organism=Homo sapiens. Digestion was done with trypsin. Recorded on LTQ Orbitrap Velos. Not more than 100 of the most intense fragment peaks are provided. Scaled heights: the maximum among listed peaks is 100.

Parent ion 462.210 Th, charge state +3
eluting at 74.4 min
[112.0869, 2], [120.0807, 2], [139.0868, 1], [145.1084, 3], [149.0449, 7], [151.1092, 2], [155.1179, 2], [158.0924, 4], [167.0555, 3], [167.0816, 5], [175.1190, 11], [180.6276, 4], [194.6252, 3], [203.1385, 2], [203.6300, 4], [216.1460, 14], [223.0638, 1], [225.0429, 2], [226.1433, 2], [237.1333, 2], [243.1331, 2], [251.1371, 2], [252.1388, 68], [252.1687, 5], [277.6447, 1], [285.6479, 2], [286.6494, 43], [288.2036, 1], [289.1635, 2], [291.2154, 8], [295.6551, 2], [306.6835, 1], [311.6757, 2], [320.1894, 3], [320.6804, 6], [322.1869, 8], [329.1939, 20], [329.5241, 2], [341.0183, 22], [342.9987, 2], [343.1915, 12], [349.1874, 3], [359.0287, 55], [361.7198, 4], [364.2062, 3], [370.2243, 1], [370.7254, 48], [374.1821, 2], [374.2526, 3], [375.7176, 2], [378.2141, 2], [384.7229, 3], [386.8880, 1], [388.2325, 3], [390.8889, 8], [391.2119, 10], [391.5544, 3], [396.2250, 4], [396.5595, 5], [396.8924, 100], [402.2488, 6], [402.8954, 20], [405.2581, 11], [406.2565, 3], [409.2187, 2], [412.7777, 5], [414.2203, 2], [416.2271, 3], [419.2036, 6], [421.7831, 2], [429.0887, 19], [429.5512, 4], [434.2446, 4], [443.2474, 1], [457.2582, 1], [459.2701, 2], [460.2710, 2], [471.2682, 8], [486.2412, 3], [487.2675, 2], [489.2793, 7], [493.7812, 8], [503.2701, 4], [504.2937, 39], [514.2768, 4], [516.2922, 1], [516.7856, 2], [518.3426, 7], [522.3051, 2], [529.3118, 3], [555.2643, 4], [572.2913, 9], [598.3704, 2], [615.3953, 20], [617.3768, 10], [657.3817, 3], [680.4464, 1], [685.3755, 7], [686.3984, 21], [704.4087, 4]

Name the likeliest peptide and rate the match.
[+144.1021]-RSDS[+79.9663]LLS[+79.9663]FR (very strong, 99%)

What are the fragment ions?
252.1388 (b3²⁺) | 286.6494 (b4-H3PO4²⁺) | 504.2937 (y4-H3PO4) | 343.1915 (b5-H3PO4²⁺) | 175.1190 (y1) | 617.3768 (y5-H3PO4) | 391.2119 (y3-H3PO4) | 572.2913 (b4-H3PO4) | 322.1869 (y2) | 685.3755 (b5-H3PO4) | 503.2701 (b3) | 158.0924 (y1-NH3) | 429.5512 (precursor-H3PO4³⁺) | 194.6252 (b2²⁺) | 145.1084 (intact tag) | 486.2412 (b3-NH3) | 151.1092 (b1²⁺) | 243.1331 (b3-H2O²⁺) | 112.0869 (R-NH3 immonium) | 120.0807 (F immonium)

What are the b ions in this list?
b1, b2 and b3.

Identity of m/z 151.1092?
The ion b1²⁺ accounts for m/z 151.1092: the first residue (R), charge 2+.